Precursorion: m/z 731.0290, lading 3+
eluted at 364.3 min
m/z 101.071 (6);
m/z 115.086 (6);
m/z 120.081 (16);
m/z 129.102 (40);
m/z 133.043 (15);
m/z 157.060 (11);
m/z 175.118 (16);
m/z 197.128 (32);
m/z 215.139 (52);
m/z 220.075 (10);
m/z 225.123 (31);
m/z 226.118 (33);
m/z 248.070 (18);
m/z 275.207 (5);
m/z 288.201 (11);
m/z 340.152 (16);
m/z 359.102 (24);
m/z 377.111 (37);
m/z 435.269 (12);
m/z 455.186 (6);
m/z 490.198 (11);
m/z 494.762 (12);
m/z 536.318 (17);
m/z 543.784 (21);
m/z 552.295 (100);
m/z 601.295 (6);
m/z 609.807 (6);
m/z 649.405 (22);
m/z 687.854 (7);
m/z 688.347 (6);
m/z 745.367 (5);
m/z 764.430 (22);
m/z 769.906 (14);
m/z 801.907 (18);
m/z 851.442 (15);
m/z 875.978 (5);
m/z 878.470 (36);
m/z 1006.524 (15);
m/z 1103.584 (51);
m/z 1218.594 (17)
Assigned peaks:
129.102,y(1)-H2O
133.043,a(1)
220.075,a(2)
248.070,b(2)
275.207,y(2)
359.102,b(3)-H2O
377.111,b(3)
490.198,b(4)
687.854,y(12)^2
745.367,y(13)^2
769.906,y(14)-CH4SO^2
801.907,y(14)^2
851.442,y(15)^2
Sequences that fit:
1. C[Carbamidomethyl]SEIVIDGEVRPLDDAM[Oxidation]KK - 90%
Share of listed intensity explained: 27% | Bonds covered: 7 of 18 | Observed mass: 2190.065 Da

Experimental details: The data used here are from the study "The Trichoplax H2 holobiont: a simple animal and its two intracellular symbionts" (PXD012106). The sample material stems from Trichoplax sp. H2. Metaproteomics of whole Trichoplax H2 animals hosting two intracellular bacterial symbionts. Pooled samples of 10 or 30 individuals were analysed to characterise symbiont physiology. No experimental contrast between conditions is designed. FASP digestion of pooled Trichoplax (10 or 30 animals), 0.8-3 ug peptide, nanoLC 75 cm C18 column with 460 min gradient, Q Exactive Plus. Digestion was done with trypsin. Acquired with HCD fragmentation.